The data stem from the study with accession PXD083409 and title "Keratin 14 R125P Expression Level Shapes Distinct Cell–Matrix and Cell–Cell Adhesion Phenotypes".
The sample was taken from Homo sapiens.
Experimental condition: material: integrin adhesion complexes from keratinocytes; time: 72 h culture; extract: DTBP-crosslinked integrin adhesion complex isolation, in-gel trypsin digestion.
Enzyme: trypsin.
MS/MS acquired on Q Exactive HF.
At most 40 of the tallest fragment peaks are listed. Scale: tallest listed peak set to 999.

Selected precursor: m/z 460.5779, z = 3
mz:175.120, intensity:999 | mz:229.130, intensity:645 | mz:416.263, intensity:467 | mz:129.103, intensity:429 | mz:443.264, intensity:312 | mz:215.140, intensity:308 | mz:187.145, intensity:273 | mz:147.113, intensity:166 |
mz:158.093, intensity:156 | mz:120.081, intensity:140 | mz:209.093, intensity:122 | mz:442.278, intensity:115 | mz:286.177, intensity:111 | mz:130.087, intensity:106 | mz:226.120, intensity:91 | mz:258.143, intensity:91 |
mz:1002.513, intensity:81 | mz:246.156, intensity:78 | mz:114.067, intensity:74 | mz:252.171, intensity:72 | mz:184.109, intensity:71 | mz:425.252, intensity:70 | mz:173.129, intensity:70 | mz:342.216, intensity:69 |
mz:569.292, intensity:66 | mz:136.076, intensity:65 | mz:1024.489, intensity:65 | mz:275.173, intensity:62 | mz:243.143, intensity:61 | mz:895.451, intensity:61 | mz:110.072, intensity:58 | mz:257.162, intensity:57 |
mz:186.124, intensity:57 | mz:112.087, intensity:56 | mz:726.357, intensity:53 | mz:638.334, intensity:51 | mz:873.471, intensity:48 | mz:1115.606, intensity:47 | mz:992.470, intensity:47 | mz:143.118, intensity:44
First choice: RIQSNYMALQR, probability 0.30; else something unlisted, probability 0.70
Assigned peaks:
mz:175.120, intensity:999, id:y1 | mz:229.130, intensity:645, id:? | mz:416.263, intensity:467, id:y3 | mz:129.103, intensity:429, id:? | mz:443.264, intensity:312, id:? | mz:215.140, intensity:308, id:? | mz:187.145, intensity:273, id:? | mz:147.113, intensity:166, id:? |
mz:158.093, intensity:156, id:y1-NH3 | mz:120.081, intensity:140, id:? | mz:209.093, intensity:122, id:? | mz:442.278, intensity:115, id:? | mz:286.177, intensity:111, id:? | mz:130.087, intensity:106, id:? | mz:226.120, intensity:91, id:? | mz:258.143, intensity:91, id:? |
mz:1002.513, intensity:81, id:? | mz:246.156, intensity:78, id:? | mz:114.067, intensity:74, id:? | mz:252.171, intensity:72, id:? | mz:184.109, intensity:71, id:? | mz:425.252, intensity:70, id:? | mz:173.129, intensity:70, id:? | mz:342.216, intensity:69, id:? |
mz:569.292, intensity:66, id:? | mz:136.076, intensity:65, id:imm. Y | mz:1024.489, intensity:65, id:? | mz:275.173, intensity:62, id:? | mz:243.143, intensity:61, id:b4 2+ | mz:895.451, intensity:61, id:y7 | mz:110.072, intensity:58, id:? | mz:257.162, intensity:57, id:? |
mz:186.124, intensity:57, id:? | mz:112.087, intensity:56, id:imm. R-NH3 | mz:726.357, intensity:53, id:? | mz:638.334, intensity:51, id:? | mz:873.471, intensity:48, id:? | mz:1115.606, intensity:47, id:? | mz:992.470, intensity:47, id:? | mz:143.118, intensity:44, id:?